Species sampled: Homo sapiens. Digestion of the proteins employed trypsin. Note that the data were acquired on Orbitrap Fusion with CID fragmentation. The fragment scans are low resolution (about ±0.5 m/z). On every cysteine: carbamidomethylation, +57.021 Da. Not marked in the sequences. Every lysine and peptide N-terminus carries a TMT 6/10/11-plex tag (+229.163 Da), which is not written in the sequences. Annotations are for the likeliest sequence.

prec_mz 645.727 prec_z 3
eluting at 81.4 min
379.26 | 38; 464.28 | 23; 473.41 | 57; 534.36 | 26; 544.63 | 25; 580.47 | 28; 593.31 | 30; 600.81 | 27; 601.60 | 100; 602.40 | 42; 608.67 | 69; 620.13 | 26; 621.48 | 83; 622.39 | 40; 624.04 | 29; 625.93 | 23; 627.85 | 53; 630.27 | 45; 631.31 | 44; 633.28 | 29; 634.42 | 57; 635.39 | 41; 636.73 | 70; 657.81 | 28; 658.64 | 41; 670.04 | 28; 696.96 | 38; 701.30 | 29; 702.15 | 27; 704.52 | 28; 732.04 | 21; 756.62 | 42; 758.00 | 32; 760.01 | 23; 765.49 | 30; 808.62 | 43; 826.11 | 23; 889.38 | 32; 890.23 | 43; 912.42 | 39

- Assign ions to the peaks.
  534.36: y3 +GTK | 621.48: y4 +S | 379.26: b3++ +KVA | 464.28: b5++ +VA | 544.63: b6++ +C | 601.60: b7++ +N | 657.81: b8++ +L | 701.30: b9++ +S | 622.39: y4 M+1

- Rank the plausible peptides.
  KVAVACNLSGTK
Confidence: 0.99

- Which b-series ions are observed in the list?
  b3, b5, b6, b7, b8 and b9.

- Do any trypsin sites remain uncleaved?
  Missed cleavage count: 1; located after K1.

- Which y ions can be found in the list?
  y3 and y4.

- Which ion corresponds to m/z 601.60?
  The signal at m/z 601.60 is annotated b7++: the first 7 residues (KVAVACN), charge 2+.